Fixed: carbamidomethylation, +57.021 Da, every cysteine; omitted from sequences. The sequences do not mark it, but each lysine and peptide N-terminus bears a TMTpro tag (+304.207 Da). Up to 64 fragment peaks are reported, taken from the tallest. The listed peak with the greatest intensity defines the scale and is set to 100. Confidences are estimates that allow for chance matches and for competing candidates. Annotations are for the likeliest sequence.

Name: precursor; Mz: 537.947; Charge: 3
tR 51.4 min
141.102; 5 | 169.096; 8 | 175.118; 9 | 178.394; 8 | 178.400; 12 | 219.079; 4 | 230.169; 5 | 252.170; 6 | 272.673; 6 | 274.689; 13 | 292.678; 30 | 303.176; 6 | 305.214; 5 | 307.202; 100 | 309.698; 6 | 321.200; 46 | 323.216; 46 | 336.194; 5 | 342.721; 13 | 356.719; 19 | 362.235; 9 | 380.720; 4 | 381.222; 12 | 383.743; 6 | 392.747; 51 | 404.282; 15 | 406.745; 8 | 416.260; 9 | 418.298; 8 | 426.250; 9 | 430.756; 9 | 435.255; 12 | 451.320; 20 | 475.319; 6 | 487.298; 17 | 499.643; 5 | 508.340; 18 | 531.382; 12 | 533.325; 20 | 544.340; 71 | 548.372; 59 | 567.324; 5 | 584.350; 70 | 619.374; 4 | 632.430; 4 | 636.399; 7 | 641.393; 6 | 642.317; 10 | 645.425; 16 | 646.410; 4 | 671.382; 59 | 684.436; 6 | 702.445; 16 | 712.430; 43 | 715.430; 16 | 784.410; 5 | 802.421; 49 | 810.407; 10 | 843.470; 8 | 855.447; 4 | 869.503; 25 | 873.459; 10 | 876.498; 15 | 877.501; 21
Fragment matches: y(1) +R 175.118; y(2) +Q 303.176; y(3) +L 416.260; y(4) +A 487.298; y(5) +P 584.350; y(5)²⁺ 292.678; y(6) +S 671.382; y(6)²⁺ 336.194; y(7) +M 802.421; y(8) +A 873.459; b(1) +G 362.235; b(2) +L 475.319; b(3) +S[+79.9663] 642.317; b(5) +PA 810.407; y(5)-NH3 567.324; y(7)-H2O 784.410; y(8)-H2O 855.447; b(3)-H3PO4 544.340; b(4)-H3PO4 641.393; b(5)-H3PO4 712.430; b(6)-H3PO4 843.470; tag ion 305.214
Best hit: GLS[+79.9663]PAMSPALQR
Conf.: almost certain, 99%
Alternative assignments: none
Chemical formula: C60[13C]7H116N17[15N]2O22PS; Calculated mass: 1610.8176 Da; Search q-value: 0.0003; Protein match: Splicing factor ESS-2 homolog (ESS2, Q96DF8); Taxon: Homo sapiens; Neutral mass: 1610.819 Da

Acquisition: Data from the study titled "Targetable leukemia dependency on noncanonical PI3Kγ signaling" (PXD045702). The sample was prepared from Homo sapiens. Conditions of this sample: extract: phosphopeptide enrichment (Fe-NTA). Protein cleavage by trypsin. Acquisition: HCD on Orbitrap Fusion Lumos.